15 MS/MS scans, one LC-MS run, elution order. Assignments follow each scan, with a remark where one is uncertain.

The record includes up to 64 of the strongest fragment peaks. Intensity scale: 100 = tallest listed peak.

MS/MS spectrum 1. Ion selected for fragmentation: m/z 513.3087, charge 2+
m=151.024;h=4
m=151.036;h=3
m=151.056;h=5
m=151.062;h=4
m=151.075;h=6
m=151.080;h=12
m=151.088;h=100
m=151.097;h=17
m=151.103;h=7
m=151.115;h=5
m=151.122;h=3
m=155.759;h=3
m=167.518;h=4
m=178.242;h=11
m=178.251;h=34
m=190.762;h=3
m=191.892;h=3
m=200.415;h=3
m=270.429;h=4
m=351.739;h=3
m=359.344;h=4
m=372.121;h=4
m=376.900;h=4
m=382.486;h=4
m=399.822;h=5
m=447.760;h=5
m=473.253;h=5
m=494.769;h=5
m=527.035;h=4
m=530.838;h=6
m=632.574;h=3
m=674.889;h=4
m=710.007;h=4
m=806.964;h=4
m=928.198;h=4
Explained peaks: no ion series assigned
Hits: no reliable match

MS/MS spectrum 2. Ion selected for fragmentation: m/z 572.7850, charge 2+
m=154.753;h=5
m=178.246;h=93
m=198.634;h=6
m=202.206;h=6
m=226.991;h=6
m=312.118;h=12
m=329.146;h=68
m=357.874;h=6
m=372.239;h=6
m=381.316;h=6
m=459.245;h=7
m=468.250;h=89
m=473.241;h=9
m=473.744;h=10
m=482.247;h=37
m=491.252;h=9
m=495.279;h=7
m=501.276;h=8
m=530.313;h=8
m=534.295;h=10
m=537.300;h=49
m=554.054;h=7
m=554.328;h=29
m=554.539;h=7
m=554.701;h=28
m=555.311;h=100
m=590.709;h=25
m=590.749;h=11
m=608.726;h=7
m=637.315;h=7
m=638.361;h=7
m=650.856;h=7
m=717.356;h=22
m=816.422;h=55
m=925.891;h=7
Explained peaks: y2 329.146 | b3 372.239 | b4 501.276 | b6 717.356 | b7 816.422 | b8++ 482.247 | b8-H2O++ 473.241 | b8-NH3++ 473.744
Hits:
- RSKESEVFY, 90%

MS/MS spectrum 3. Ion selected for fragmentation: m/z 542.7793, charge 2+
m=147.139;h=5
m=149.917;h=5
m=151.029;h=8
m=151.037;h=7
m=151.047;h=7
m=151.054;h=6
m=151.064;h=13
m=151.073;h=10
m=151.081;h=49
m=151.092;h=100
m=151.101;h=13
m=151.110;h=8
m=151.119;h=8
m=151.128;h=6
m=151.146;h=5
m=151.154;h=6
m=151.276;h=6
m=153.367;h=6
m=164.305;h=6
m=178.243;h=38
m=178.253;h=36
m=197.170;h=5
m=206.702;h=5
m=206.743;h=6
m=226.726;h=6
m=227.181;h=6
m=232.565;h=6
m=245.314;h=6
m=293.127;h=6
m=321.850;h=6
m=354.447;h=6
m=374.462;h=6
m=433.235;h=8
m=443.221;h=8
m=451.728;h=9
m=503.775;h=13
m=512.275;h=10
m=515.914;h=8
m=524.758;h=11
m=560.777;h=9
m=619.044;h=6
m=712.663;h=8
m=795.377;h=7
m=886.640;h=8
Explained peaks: no ion series assigned
Hits: no peptide assigned

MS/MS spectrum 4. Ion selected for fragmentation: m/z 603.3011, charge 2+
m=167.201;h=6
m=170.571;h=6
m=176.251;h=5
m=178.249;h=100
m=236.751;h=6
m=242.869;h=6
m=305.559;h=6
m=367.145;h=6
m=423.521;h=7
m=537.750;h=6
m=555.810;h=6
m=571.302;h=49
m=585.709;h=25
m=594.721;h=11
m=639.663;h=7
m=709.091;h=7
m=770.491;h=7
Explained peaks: no ion series assigned
Hits: no reliable match

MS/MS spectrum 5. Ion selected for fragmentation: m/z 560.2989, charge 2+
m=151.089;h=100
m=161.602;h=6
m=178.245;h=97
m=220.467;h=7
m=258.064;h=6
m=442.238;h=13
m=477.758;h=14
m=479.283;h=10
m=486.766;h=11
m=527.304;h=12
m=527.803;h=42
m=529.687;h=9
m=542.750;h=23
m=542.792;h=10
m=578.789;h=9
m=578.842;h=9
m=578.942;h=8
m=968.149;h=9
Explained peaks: no ion series assigned
Hits: unassigned

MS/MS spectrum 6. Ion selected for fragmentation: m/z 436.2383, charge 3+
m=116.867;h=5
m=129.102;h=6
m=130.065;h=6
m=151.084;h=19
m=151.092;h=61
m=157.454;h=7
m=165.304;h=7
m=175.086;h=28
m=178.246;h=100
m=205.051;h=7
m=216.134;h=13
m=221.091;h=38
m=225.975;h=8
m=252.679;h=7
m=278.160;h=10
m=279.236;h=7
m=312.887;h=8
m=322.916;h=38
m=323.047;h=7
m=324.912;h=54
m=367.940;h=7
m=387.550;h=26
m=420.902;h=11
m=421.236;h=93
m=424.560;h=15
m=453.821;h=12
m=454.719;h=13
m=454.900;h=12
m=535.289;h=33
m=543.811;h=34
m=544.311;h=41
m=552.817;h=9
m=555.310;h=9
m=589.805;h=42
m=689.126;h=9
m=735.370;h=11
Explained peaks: no ion series assigned
Hits: unidentified

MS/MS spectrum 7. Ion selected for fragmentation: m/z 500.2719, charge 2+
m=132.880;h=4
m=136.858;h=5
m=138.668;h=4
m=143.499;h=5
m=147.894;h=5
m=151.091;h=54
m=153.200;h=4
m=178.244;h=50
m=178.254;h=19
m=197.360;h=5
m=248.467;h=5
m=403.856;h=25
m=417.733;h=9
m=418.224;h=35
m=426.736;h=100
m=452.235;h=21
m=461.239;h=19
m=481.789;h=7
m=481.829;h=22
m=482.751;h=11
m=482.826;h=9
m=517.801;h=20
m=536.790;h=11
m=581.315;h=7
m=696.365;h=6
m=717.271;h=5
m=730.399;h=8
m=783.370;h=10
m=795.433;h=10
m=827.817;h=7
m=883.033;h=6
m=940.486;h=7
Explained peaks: no ion series assigned
Hits: unidentified

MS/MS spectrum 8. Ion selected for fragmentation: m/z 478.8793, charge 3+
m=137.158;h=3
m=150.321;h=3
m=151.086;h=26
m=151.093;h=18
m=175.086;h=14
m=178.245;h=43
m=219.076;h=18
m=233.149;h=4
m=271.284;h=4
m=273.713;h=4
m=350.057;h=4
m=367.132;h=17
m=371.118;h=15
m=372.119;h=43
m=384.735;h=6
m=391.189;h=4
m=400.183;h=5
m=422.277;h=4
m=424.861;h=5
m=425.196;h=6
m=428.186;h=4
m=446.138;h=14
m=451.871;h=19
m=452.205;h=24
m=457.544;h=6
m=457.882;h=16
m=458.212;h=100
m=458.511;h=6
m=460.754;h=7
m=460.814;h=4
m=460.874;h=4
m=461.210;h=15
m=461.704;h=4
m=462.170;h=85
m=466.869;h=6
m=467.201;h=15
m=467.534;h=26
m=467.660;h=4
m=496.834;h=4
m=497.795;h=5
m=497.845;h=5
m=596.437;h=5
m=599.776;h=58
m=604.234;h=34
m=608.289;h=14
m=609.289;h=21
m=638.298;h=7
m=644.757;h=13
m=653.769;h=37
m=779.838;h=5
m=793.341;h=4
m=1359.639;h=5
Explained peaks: no ion series assigned
Hits: no confident match

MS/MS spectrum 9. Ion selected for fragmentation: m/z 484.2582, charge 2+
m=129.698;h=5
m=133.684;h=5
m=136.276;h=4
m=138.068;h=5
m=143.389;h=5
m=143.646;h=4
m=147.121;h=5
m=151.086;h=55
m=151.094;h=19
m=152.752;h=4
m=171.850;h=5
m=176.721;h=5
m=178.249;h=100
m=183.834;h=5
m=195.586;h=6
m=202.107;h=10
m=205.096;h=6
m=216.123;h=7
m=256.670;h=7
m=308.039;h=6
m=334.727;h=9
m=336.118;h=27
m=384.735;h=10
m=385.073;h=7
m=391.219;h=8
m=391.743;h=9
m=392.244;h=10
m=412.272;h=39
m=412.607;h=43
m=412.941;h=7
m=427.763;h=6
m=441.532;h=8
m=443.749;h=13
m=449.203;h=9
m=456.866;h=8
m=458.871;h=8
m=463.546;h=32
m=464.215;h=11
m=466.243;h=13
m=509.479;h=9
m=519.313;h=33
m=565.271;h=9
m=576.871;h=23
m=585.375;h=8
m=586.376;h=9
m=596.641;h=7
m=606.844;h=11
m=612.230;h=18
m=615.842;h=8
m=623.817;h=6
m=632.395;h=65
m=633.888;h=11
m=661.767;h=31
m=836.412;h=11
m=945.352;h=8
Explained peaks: y4 391.219 | y5 519.313 | y6 632.395 | b3 336.118 | b4 449.203 | b8 836.412
Hits:
- DGYLKTSAL, 75%
- another sequence or form, 25%

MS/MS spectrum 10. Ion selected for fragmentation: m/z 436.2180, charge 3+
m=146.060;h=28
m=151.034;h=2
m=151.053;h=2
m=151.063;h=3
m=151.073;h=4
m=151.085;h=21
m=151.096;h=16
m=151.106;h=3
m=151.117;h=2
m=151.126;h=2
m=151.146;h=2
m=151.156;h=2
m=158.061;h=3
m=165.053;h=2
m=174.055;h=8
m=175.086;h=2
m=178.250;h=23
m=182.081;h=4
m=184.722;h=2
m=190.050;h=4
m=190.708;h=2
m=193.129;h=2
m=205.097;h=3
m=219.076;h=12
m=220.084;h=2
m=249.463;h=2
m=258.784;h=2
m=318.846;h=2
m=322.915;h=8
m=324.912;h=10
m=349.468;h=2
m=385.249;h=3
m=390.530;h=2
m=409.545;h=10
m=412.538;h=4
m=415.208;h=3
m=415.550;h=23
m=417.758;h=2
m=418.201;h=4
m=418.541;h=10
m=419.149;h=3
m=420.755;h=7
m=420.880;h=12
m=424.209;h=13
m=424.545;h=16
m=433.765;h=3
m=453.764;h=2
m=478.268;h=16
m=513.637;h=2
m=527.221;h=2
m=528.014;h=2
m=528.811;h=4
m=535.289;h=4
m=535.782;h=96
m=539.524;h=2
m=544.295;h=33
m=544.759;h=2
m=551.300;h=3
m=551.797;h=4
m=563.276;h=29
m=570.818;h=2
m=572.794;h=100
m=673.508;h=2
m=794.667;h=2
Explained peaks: no ion series assigned
Hits: unidentified

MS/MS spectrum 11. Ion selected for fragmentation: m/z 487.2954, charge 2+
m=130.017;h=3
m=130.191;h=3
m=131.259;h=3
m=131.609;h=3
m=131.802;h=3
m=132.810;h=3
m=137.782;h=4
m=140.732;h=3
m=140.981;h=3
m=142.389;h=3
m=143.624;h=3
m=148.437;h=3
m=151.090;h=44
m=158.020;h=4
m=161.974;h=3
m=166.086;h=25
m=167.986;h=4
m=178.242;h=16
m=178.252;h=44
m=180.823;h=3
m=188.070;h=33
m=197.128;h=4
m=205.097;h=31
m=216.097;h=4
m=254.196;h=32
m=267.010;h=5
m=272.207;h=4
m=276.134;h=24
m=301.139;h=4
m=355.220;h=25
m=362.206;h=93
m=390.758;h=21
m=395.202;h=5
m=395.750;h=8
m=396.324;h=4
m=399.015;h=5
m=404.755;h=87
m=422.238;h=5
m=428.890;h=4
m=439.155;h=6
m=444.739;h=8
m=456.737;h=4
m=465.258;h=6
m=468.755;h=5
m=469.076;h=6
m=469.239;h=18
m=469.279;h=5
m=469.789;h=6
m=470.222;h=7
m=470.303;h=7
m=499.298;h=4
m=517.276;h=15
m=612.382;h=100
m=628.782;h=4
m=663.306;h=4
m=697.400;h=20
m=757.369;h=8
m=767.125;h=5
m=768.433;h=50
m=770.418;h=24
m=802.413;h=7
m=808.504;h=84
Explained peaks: y1 166.086 | y3 362.206 | b5 499.298 | b6 612.382 | b7++ 355.220 | b8 808.504 | b8++ 404.755 | b8-H2O++ 395.750 | internal PV 197.128
Hits:
- AVRATLPVF, 65%
- another sequence or form, 35%

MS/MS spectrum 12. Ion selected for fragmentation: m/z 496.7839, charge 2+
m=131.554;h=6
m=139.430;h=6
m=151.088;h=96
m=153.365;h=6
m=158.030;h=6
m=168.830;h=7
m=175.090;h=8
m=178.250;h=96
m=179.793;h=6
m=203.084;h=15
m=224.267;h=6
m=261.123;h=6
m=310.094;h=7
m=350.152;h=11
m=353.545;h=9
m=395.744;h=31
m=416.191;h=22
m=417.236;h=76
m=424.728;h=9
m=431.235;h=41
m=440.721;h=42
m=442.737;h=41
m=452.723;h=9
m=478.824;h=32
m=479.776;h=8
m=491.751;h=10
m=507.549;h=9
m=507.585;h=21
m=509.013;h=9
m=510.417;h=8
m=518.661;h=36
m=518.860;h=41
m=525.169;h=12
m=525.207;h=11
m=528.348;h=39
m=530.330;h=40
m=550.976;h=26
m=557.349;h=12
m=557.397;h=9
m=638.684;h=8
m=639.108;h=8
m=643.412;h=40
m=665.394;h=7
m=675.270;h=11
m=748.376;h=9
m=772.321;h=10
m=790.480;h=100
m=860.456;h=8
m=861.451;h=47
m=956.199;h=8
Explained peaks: y4 530.330 | y5 643.412 | y6 790.480 | y6++ 395.744 | b2 203.084 | b3 350.152 | b6 748.376 | b7++ 431.235 | a2 175.090
Hits:
- MAFLRELL, 95%

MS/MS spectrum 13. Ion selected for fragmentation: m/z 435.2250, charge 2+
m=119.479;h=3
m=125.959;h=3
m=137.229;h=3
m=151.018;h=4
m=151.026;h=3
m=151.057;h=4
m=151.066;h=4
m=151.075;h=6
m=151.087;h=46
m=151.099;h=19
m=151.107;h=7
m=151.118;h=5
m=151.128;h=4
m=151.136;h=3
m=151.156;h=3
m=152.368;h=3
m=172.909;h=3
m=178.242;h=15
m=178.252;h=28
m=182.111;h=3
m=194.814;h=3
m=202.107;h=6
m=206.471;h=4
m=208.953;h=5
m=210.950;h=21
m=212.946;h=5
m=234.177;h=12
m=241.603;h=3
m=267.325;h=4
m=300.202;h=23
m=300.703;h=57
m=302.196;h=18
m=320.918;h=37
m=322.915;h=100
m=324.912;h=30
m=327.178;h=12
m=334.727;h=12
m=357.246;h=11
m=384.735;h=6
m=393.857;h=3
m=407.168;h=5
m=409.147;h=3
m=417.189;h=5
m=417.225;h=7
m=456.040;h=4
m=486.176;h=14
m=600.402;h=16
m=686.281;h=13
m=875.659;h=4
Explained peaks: no ion series assigned
Hits: no confident match

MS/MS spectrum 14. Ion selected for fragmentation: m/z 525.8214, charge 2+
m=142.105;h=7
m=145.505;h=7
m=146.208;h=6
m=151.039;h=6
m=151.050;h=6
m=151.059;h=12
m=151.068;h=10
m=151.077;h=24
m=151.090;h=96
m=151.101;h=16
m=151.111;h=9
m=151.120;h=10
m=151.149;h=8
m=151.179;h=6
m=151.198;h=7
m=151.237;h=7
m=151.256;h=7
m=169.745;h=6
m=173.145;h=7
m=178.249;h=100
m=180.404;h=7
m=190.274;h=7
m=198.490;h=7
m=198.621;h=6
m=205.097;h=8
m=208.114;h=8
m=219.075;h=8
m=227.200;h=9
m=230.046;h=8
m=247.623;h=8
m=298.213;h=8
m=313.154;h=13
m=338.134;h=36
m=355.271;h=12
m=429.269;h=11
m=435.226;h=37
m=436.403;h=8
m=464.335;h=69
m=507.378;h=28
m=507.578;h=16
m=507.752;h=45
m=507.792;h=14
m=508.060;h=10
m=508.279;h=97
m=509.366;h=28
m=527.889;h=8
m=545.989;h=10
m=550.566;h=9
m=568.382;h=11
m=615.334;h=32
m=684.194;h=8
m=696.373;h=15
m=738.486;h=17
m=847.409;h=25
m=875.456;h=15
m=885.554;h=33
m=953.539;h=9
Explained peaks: y2 313.154 | y7 696.373 | b3 355.271 | b6 568.382 | b8 738.486 | b9 885.554
Hits:
- KILGGVGLFF, 70%
- another sequence or form, 30%

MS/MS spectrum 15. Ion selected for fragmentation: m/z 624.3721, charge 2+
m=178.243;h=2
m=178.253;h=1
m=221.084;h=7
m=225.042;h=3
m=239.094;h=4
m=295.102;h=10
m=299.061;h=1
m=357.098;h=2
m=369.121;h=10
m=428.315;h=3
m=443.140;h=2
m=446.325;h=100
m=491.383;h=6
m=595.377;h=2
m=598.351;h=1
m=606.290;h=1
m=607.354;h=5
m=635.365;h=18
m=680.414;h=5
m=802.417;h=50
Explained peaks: no ion series assigned
Hits: unknown

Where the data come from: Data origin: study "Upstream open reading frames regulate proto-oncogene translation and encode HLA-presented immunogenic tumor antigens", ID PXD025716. The sample was prepared from Homo sapiens. Immunopeptidome study searching for HLA class I ligands derived from upstream open reading frames (uORFs) in malignant and benign tissues to find tumor-associated antigens. This deposit holds only benign CD34-enriched hematopoietic progenitor cells from five donors, each measured in 3 to 5 technical replicate injections. Experimental condition: material: CD34-enriched hematopoietic progenitor cells from mobilized blood; clinical group: benign (no hematological malignancy); extract: HLA class I peptides (W6/32 immunoaffinity); method: nano-LC-MS/MS, Orbitrap Fusion Lumos, CID, positive. Note that the peptides were measured with no protease digestion. The experiment used CID for fragmentation.